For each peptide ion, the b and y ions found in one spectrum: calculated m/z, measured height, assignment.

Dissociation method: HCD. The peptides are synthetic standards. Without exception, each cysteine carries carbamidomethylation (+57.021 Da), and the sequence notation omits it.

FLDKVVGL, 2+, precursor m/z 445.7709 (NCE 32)
  132.102 0.55 = y1
  189.123 0.67 = y2
  261.160 0.28 = b2
  288.192 0.12 = y3
  372.237 0.02 = y7++
  376.187 0.15 = b3
  387.260 0.09 = y4
  504.282 0.19 = b4
  515.355 0.19 = y5
  603.350 0.45 = b5
  630.382 1.00 = y6
  702.419 0.15 = b6
  743.466 0.32 = y7
  759.440 0.11 = b7

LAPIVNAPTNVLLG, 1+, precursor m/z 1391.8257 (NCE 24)
  679.414 0.42 = b7
  713.419 1.00 = y7
  784.456 0.25 = y8
  877.514 0.08 = b9
  898.499 0.21 = y9
  1090.625 0.90 = b11
  1203.710 0.55 = b12
  1207.704 0.65 = y12
  1316.794 0.90 = b13

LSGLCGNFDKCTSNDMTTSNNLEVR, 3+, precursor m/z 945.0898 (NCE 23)
  175.119 0.16 = y1
  201.123 0.18 = b2
  258.145 0.13 = b3
  274.187 0.15 = y2
  371.229 0.17 = b4
  403.230 0.22 = y3
  744.400 0.27 = y6
  831.432 0.63 = y7
  835.351 0.59 = b15++
  900.871 0.16 = b16++
  932.480 0.99 = y8
  951.395 0.16 = b17++
  964.419 0.17 = b9
  1033.527 1.00 = y9
  1152.005 0.44 = y20++
  1164.568 0.41 = y10
  1232.020 0.45 = y21++
  1279.595 0.12 = y11
  1393.638 0.16 = y12
  1480.670 0.10 = y13

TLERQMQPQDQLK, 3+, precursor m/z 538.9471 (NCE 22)
  147.113 0.01 = y1
  215.139 0.21 = b2
  314.674 0.02 = b5++
  344.182 0.01 = b3
  364.701 0.29 = y6++
  380.195 0.06 = b6++
  388.255 0.01 = y3
  428.730 0.02 = y7++
  444.224 0.38 = b7++
  492.750 0.01 = b8++
  500.283 0.01 = b4
  503.282 0.03 = y4
  628.341 0.05 = b5
  631.341 0.03 = y5
  636.330 0.05 = y10++
  700.851 0.85 = y11++
  728.394 1.00 = y6
  734.864 0.01 = b12++
  757.393 0.07 = y12++
  759.382 0.16 = b6
  856.452 0.03 = y7
  887.440 0.15 = b7
  987.493 0.01 = y8

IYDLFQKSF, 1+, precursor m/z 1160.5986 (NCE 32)
  277.155 0.12 = b2
  381.213 0.23 = y3
  392.182 1.00 = b3
  505.266 0.22 = b4
  509.272 0.12 = y4
  652.334 0.13 = b5
  656.340 0.07 = y5
  995.520 0.13 = b8